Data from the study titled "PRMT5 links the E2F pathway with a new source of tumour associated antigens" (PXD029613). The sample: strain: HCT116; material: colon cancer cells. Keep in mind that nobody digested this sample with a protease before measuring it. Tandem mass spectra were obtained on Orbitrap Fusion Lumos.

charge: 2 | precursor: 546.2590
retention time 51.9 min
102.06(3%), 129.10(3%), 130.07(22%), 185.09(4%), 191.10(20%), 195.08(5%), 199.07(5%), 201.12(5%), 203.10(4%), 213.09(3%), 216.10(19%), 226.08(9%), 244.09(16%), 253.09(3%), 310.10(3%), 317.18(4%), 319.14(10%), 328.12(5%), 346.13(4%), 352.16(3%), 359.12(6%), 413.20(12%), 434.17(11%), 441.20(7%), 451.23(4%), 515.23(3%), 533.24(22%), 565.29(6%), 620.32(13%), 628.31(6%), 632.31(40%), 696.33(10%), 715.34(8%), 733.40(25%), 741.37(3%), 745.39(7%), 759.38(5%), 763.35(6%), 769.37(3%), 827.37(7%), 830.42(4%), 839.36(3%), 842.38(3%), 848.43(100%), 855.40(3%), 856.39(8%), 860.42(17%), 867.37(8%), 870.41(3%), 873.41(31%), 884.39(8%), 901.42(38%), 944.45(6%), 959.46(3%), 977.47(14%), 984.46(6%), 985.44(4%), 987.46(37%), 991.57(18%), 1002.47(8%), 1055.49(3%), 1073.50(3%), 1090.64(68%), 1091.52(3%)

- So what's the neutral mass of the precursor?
  Subtract 1.00728 from the m/z and multiply the result by 2: 1090.503 Da.

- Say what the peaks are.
  y2 191.10, y5 620.32, y6 733.40, y7 848.43, y8 977.47, b2 244.09, b3 359.12, b5 628.31, b6 715.34, b7 901.42, b8 1002.47, y7-H2O 830.42, y8-H2O 959.46, b2-H2O 226.08, b7-NH3 884.39, b8-H2O 984.46, b8-NH3 985.44, a2 216.10, precursor 1091.52, immonium E 102.06

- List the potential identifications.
  NEDLRSWTA
Match probability: 0.99
Other contenders: n/a
Apparently also in the isolation window: ETDIVVDHY/2 at m/z 545.76, with y2 319.14, b3 346.13, y3 434.17, y4 533.24, y5 632.31, y6 745.39, y7 860.42